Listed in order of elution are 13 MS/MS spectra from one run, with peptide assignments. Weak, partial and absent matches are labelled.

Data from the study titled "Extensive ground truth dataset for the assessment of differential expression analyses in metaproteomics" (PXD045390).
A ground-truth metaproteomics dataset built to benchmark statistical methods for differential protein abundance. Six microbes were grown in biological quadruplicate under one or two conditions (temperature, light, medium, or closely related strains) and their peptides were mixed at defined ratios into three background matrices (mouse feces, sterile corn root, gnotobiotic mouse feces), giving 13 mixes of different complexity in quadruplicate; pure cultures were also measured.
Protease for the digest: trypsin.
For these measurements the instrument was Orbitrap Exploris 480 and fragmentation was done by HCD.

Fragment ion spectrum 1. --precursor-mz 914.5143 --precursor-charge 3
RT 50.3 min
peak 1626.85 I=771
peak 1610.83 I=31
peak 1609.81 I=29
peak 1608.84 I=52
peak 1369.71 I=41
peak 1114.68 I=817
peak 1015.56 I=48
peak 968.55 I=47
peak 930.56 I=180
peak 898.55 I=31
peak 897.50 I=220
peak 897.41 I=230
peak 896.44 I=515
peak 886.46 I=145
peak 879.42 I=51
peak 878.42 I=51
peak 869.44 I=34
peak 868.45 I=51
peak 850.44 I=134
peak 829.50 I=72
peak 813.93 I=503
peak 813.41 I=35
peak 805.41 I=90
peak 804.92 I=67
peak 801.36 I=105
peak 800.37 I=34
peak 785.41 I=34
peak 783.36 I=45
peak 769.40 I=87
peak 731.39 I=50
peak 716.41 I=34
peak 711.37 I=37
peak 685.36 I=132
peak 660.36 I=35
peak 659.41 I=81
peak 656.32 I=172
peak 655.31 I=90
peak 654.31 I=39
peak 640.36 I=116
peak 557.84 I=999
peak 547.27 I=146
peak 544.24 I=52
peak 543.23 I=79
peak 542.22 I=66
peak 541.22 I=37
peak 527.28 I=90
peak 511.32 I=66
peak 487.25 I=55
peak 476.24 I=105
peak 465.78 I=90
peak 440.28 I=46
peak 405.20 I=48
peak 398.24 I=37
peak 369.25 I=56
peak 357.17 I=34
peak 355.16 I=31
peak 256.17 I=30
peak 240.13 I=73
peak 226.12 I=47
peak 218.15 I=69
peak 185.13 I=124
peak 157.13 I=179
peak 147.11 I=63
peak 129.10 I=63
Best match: none found

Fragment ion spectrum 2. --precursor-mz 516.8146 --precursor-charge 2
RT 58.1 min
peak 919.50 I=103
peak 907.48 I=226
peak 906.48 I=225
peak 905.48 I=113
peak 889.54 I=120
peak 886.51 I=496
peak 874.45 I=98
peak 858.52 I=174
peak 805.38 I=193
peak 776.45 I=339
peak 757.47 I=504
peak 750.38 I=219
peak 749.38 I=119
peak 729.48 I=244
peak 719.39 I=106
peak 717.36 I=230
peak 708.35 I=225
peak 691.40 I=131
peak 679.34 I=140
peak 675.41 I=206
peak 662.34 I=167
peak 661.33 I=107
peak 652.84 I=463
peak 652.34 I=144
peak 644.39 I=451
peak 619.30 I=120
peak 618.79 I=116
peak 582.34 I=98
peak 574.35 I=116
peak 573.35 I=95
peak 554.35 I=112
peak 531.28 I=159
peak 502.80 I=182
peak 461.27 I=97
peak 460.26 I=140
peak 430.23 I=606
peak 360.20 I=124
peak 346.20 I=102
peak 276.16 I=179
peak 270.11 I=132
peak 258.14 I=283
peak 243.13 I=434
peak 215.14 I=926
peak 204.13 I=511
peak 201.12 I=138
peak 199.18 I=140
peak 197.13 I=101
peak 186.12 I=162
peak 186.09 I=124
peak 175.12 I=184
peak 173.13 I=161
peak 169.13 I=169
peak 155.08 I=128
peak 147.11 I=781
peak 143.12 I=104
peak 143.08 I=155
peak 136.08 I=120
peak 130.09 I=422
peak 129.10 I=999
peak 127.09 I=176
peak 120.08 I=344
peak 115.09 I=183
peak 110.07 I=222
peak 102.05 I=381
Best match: unidentified

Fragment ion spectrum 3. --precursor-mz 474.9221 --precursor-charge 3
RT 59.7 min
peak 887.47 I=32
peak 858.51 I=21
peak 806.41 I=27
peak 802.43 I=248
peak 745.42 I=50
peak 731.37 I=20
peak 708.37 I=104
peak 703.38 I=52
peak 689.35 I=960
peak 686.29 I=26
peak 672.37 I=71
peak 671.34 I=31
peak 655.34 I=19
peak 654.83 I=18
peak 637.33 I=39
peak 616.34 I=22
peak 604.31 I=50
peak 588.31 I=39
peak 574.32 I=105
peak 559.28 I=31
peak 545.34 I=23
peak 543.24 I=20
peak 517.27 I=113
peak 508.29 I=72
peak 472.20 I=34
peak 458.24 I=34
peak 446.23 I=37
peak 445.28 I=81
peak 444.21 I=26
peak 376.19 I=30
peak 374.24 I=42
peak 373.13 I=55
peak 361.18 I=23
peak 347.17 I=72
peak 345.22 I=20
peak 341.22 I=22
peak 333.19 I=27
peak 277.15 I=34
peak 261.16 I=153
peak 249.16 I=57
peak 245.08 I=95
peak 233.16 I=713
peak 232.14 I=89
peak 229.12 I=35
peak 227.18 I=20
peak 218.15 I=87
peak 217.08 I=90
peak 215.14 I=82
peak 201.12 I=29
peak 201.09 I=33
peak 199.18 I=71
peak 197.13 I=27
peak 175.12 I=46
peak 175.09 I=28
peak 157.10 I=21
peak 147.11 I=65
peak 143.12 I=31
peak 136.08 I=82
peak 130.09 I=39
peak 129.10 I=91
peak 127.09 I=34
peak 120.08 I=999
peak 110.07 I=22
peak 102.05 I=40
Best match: unassigned
Several fragments fit a peptide of similar m/z: FLDEAGVAK [z=2] - y1 147.11, y2 218.15, b2 261.16, y4 374.24, b3 376.19, y5 445.28, y6 574.32, y7 689.35, y8 802.43

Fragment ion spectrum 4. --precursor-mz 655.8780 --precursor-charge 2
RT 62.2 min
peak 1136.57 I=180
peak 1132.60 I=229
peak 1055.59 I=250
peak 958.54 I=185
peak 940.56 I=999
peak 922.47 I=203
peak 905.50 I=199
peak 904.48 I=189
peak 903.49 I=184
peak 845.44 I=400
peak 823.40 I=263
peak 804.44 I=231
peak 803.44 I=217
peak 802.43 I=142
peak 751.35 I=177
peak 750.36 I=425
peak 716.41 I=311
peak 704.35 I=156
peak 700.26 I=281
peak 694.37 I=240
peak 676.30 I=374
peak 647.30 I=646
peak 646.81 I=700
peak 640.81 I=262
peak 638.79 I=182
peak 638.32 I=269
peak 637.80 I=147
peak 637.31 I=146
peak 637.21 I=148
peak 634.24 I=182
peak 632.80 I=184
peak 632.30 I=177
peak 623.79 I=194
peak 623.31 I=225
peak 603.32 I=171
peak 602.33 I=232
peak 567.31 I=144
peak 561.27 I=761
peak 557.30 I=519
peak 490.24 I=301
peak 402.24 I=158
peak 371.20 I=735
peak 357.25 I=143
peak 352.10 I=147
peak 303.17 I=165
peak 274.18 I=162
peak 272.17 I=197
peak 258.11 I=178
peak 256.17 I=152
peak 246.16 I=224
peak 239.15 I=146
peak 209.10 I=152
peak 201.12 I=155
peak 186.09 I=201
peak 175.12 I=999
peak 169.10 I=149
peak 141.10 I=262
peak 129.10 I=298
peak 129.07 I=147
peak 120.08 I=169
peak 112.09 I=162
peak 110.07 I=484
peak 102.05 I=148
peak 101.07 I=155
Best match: VRDPGNLGTIIR (doubtful)
Interpreted peaks: imm. R-NH3 112.09, y1 175.12, b2-NH3 239.15, b2 256.17, b3 371.20, y9 940.56, y10 1055.59

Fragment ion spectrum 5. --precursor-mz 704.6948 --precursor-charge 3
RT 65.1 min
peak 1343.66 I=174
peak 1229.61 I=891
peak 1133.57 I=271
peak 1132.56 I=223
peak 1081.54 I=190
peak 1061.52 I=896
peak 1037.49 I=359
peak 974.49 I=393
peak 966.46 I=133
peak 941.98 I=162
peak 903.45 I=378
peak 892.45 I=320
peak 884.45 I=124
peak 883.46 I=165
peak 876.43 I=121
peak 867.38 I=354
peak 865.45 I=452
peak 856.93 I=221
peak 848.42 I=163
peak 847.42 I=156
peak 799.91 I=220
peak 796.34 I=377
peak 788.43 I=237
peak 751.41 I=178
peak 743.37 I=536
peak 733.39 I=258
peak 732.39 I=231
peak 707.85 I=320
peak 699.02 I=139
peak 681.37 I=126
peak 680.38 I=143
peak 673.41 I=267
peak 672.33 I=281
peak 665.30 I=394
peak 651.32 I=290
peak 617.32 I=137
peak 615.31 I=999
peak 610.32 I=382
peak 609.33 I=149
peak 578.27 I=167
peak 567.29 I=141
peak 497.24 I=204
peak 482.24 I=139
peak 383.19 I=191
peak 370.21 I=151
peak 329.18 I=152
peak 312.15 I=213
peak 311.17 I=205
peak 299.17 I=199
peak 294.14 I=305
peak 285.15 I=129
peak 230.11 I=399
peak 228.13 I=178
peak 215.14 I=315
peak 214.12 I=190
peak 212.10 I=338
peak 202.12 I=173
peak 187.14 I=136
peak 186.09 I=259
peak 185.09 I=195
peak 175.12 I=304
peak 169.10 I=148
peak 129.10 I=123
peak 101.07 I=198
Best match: QTVANLAANPASADDGELAKR (fairly confident)
Monoisotopic mass: 2111.0607 Da | Precursor mass error: +0.9 ppm | Order taken from the database: Q1-T2, D15-K20
Interpreted peaks: a1 101.07, int(PA) 169.10, y1 175.12, int(AN) 186.09, a2 202.12, b2-H2O 212.10, int(NL) 228.13, b2 230.11, int(VAN) 285.15, int(ANL) 299.17, b3-H2O 311.17, b3-NH3 312.15, b3 329.18, int(ANLA) 370.21, b4-NH3 383.19, b5-NH3 497.24, b6-H2O 609.33, b6-NH3 610.32, y12 2+ 615.31, y13 2+ 672.33, b7-H2O 680.38, precursor-NH3 3+ 699.02, y14 2+ 707.85, y15 2+ 743.37, b8-H2O 751.41, y7 788.43, y16 2+ 799.91, y17-NH3 2+ 848.42, y17 2+ 856.93, b9-H2O 865.45, b9 883.46, y18 2+ 892.45, y8 903.45, y19 2+ 941.98, y9 974.49, y10 1061.52, y11 1132.56, y12 1229.61, y13 1343.66
Another precursor seems to contribute: IHGTNQPQSIGLAMSSGC[Carbamidomethyl]VR [z=3] - y5 578.27, b6 651.32, y6 665.30, y7 796.34, y8 867.38, b8 876.43, y10 1037.49, b11 1133.57

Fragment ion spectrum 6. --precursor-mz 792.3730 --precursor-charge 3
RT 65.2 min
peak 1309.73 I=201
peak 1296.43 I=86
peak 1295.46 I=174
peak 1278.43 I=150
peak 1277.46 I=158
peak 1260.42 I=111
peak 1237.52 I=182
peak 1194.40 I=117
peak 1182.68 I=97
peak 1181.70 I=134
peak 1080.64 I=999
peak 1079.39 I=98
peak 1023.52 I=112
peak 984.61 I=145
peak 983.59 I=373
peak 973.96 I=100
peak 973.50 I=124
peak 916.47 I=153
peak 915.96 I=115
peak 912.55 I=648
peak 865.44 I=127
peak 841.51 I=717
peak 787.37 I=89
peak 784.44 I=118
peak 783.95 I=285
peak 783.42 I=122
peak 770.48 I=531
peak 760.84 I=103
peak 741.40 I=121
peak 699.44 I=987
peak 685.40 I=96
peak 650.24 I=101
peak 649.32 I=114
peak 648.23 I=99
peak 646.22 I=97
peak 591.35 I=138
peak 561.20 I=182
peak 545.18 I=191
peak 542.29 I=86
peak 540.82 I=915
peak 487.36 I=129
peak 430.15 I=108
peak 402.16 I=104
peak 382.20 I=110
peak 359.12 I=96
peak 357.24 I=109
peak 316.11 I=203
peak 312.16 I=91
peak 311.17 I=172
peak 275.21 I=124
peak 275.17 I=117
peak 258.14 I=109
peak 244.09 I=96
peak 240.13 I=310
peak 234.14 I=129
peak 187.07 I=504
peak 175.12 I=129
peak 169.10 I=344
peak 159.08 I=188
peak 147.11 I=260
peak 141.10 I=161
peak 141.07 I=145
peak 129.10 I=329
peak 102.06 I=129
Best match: none found

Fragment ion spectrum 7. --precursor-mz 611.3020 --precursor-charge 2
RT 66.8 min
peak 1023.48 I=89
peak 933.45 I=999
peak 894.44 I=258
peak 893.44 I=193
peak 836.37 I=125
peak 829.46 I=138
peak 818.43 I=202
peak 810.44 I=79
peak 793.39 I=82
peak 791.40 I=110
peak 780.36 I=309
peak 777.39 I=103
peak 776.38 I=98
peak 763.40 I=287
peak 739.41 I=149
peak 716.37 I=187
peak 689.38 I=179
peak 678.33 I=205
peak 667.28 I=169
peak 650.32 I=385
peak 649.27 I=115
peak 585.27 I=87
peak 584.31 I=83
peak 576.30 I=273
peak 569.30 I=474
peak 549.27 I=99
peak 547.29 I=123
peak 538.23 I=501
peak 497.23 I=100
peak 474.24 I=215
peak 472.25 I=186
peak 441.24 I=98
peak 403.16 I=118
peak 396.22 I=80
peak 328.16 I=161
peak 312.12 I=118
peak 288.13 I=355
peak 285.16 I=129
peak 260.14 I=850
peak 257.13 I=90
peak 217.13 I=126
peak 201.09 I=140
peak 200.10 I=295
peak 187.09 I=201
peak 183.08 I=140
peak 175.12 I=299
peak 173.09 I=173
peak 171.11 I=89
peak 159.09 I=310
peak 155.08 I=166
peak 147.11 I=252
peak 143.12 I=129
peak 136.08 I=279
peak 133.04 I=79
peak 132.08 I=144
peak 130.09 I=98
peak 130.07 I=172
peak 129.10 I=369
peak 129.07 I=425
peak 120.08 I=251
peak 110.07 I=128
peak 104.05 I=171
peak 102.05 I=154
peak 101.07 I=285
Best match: no confident match
Several fragments fit a peptide of similar m/z: AGAQLLEPM[Oxidation]M[Oxidation]K [z=2] - b2 129.07, y1 147.11, b3 200.10, b4 328.16, b5 441.24, y4 538.23, y5 667.28, y6 780.36, y7 893.44

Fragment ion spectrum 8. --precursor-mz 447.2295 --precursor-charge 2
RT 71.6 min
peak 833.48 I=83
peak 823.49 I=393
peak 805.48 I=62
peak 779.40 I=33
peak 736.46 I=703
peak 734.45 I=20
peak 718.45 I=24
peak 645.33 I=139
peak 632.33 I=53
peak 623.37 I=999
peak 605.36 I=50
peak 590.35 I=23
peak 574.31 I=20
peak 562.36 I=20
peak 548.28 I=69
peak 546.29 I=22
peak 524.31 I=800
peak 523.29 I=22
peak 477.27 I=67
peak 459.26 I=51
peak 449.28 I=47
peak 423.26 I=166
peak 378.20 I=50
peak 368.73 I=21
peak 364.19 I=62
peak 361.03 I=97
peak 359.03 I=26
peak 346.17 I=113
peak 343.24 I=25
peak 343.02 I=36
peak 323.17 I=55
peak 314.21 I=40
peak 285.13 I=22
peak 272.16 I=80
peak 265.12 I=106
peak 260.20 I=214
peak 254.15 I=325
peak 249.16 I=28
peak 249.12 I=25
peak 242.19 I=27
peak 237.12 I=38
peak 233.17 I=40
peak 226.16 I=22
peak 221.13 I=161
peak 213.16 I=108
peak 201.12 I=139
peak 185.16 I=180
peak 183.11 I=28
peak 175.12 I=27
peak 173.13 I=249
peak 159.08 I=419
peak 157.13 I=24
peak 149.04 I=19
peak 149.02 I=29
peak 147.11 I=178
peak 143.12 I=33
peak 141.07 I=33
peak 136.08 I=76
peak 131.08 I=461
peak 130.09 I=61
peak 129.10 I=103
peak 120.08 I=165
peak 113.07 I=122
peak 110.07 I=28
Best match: unknown
Several fragments fit a peptide of similar m/z: ASLVTYLK [z=2] - y1 147.11, b2 159.08, y2 260.20, b3 272.16, y3 423.26, y4 524.31, y5 623.37, y6 736.46, y7 823.49

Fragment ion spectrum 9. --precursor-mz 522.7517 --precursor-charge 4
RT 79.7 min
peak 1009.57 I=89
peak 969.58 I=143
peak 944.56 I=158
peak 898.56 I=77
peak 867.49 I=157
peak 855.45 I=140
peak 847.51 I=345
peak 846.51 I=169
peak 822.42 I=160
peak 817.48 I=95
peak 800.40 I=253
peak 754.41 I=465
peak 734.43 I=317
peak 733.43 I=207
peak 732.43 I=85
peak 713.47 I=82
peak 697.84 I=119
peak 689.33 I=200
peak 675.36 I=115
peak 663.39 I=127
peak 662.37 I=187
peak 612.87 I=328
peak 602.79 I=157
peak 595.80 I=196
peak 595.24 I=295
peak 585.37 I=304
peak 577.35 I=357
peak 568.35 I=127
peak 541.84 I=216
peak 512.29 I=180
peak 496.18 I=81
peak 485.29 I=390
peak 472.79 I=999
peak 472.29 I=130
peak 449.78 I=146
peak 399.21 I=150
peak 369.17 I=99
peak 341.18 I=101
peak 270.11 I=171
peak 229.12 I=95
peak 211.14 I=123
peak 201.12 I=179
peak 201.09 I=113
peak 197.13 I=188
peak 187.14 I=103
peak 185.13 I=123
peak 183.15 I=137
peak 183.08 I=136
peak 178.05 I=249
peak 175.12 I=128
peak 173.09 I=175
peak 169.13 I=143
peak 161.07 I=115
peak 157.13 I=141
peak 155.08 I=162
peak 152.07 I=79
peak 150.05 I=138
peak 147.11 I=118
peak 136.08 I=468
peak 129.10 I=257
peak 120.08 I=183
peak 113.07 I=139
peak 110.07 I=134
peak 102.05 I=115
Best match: AGHDDVVETLNHPDWLNR (leaning)
Interpreted peaks: imm. E 102.05, imm. H 110.07, y1 175.12, b5 496.18, b6 595.24, y11-NH3 2+ 689.33, y11 2+ 697.84, y6 800.40
Another precursor seems to contribute: KPTVAAADLAAIAGQKPVITR [z=4] - y5 585.37, y6 713.47, b8 754.41, b9 867.49, y9 969.58, b11 1009.57

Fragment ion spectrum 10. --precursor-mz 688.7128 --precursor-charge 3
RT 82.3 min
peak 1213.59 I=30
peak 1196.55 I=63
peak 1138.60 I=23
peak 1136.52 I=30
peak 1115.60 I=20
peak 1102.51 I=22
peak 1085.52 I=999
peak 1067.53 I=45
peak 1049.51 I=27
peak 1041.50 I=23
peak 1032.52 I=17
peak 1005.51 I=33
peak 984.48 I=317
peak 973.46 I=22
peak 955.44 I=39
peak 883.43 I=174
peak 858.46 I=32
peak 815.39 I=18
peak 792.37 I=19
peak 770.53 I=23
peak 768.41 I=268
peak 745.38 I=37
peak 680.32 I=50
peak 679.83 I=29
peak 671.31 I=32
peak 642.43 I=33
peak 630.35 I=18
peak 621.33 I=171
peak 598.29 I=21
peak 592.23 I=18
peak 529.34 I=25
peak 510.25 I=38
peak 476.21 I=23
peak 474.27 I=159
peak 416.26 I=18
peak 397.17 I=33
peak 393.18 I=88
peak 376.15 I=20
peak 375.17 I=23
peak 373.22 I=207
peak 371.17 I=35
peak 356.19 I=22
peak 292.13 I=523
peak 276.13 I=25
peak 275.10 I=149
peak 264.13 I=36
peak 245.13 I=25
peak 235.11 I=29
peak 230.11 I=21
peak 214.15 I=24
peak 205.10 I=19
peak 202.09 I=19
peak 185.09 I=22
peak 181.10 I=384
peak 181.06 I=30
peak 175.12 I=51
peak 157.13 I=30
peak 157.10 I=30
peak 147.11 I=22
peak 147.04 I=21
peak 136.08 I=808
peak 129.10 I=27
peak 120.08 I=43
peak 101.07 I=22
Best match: unknown
Several fragments fit a peptide of similar m/z: YQTTDFFTPTR [z=2] - y1 175.12, b2 292.13, y3 373.22, b3 393.18, y4 474.27, y5 621.33, y7 883.43, y8 984.48, y9 1085.52

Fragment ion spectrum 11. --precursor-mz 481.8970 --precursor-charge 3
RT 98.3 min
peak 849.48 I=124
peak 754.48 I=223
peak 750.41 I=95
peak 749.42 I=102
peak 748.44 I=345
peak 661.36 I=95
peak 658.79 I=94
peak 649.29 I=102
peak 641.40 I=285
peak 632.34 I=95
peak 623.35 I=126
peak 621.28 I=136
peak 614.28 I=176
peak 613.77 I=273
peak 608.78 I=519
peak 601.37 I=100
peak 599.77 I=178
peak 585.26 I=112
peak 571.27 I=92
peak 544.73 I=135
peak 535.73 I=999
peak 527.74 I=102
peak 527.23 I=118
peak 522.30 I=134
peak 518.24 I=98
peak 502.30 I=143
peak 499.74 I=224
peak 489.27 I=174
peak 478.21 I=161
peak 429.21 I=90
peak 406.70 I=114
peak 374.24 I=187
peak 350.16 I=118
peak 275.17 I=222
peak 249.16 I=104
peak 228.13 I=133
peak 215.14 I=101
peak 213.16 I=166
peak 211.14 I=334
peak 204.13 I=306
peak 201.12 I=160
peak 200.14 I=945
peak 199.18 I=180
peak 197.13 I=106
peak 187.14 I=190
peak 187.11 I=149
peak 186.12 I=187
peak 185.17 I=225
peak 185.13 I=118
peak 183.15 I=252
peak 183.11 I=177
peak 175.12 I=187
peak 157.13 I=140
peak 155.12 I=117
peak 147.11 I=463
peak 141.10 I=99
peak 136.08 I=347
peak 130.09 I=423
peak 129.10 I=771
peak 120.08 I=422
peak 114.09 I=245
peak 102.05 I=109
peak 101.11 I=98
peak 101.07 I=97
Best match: unidentified

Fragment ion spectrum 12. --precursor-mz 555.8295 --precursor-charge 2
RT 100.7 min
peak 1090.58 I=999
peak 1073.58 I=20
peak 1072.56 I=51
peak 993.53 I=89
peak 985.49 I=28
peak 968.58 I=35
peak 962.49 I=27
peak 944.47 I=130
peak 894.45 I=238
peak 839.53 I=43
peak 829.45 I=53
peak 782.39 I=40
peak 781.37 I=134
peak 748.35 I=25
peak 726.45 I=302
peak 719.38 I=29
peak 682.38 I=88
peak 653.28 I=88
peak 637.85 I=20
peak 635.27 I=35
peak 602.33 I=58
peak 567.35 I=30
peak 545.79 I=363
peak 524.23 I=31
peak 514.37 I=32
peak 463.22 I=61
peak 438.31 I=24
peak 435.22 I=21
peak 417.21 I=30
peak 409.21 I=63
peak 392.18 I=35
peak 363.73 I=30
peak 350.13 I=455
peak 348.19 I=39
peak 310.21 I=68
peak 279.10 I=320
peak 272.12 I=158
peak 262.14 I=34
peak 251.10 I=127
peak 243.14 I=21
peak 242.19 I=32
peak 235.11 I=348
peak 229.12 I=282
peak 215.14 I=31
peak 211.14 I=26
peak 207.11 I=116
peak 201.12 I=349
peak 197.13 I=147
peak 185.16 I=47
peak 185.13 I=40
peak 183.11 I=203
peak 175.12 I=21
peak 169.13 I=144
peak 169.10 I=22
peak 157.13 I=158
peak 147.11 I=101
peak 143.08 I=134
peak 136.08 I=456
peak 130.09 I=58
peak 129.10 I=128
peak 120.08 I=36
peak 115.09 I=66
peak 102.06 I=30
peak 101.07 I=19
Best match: none found
Several fragments fit a peptide of similar m/z: LDYAIPVLKEDFDK [z=3] - y1 147.11, b2 229.12, y2 262.14, b3 392.18, y3 409.21, b4 463.22, y4 524.23, y5 653.28, y6 781.37, y7 894.45, y8 993.53, y9 1090.58

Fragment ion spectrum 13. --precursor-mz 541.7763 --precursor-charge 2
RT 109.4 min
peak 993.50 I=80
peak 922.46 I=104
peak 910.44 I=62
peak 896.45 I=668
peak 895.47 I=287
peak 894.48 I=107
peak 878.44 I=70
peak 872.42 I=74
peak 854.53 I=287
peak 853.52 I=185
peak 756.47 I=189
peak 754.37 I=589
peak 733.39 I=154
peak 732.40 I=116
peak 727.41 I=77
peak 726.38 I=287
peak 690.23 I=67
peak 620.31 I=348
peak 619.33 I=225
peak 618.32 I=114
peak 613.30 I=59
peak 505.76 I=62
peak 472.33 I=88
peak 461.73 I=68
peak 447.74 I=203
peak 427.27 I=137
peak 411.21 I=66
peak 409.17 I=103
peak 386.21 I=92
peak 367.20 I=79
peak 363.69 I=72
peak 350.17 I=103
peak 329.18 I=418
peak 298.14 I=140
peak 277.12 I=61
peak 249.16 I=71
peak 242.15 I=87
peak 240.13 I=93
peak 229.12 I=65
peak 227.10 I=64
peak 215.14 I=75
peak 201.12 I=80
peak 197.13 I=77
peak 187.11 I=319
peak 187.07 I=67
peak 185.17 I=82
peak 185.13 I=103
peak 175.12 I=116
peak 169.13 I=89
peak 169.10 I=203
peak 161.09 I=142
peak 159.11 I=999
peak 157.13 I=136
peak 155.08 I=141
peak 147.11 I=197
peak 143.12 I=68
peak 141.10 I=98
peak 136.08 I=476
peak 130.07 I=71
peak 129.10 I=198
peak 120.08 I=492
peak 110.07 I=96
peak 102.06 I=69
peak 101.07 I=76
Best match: no reliable match